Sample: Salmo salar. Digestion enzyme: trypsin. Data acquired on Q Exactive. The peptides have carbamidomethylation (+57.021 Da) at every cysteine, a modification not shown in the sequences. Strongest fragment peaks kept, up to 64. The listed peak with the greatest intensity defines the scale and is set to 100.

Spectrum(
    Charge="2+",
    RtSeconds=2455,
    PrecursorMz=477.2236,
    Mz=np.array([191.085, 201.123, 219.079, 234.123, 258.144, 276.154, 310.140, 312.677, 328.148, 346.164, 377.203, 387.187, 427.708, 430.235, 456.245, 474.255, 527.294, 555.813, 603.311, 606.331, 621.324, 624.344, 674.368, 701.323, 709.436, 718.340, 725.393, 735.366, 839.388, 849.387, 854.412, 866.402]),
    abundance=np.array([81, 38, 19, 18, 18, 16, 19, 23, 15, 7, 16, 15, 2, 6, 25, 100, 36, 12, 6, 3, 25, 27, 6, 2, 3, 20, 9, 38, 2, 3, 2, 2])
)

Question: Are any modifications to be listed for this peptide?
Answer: No, nothing to report.

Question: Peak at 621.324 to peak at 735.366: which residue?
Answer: Taking the difference yields 114.042, in agreement with asparagine (N), residue mass 114.043.

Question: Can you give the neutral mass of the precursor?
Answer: 952.433 Da, i.e. (m/z − 1.00728) × 2.

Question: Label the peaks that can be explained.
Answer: 276.15 is y2 +EK, 377.20 is y3 +T, 474.26 is y4 +P, 621.32 is y5 +F, 735.37 is y6 +N, 866.40 is y7 +M, 219.08 is b2 +SM, 258.14 is y2-H2O, 456.25 is y4-H2O, 603.31 is y5-H2O, 718.34 is y6-NH3, 849.39 is y7-NH3, 191.09 is a2, 310.14 is int PTE-H2O, 328.15 is int PTE

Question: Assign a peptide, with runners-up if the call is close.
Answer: SMNFPTEK, almost certain, 99%

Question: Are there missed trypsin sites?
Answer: None.

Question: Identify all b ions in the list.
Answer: b2.

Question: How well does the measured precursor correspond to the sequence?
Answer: With a calculated m/z of 477.2235, the error comes to +0.2 ppm.

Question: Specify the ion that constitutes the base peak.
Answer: That's y4 at m/z 474.255, in other words the last 4 residues (PTEK), charge 1+.